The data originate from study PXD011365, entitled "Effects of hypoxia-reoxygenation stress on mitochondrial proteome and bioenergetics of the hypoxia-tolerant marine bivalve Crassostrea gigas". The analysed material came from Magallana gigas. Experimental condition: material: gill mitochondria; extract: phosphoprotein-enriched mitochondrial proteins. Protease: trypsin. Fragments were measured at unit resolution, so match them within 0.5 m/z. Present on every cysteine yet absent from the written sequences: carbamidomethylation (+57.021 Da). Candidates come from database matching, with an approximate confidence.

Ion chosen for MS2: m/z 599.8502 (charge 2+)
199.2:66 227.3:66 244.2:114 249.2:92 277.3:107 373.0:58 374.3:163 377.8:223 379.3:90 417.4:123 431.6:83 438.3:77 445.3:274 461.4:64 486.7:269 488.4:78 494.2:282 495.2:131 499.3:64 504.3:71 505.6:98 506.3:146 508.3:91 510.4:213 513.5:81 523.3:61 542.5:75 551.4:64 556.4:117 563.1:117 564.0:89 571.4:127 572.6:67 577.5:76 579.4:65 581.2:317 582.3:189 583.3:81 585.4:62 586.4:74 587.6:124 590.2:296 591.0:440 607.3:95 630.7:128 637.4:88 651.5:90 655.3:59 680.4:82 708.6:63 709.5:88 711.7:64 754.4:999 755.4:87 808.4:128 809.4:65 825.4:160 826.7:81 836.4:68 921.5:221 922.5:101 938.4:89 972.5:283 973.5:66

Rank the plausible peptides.
LIFAPTGPLNR, 99%

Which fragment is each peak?
m/z 754.4: y7
m/z 591.0: precursor-H2O++
m/z 972.5: y9
m/z 445.3: b4
m/z 377.8: y7++
m/z 374.3: b3
m/z 825.4: y8
m/z 417.4: a4
m/z 556.4: y5
m/z 755.4: y7 iso1
m/z 227.3: b2
m/z 199.2: a2
m/z 973.5: y9 iso1
m/z 499.3: y4

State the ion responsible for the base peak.
The identity of the m/z 754.4 peak is y7: the last 7 residues (PTGPLNR), charge 1+.